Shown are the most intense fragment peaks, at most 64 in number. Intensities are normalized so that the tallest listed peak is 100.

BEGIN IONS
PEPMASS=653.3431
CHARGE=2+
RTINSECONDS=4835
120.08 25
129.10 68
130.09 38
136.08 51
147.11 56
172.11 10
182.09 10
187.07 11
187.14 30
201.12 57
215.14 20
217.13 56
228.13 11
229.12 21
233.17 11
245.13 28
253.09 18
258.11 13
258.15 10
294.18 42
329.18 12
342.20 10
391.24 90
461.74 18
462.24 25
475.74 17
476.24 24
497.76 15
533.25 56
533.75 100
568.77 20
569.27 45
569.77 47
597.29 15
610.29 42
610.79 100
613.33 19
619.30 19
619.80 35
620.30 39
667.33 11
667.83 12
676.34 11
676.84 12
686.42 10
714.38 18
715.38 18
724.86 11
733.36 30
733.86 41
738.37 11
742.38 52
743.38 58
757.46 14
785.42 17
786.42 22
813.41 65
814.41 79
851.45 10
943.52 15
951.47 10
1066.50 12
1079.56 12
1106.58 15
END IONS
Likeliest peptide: QAYGEALVELGR (confidence 0.90)
Mods: none; Elemental formula: C57H92N16O19; Monoisotopic mass: 1304.6725 Da; Precursor error: -0.6 ppm; Intensity explained: 11%; Backbone bonds with an ion: 4 of 11; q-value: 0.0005; Residues whose order the peaks leave open: Q1-A2, G4-E5, L7-R12
Fragment ions:
814.41 b8-H2O
136.08 imm(Y)
1106.58 y10
943.52 y9
757.46 y7
172.11 a2
182.09 b2-H2O
686.42 y6
Another precursor seems to contribute: DIIRDEAHDATLNVPFK, charge 3, m/z 652.01; its peaks: y1 147.11, b2 229.12, y2 294.18, b3 342.20, y3 391.24, b5 613.33, b6 742.38, b7 813.41

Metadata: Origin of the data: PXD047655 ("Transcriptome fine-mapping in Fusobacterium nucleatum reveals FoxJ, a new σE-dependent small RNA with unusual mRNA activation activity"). The sample analysed here came from Fusobacterium nucleatum subsp. nucleatum ATCC 23726. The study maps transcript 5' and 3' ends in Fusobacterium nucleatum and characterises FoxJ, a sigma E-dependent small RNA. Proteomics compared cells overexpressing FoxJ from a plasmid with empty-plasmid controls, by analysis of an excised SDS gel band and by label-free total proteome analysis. Conditions of this sample: strain: ATCC 23726; material: cells; genome: NZ_CP028109.1. Proteins were digested with trypsin. Fragmentation: HCD; instrument: Orbitrap Fusion.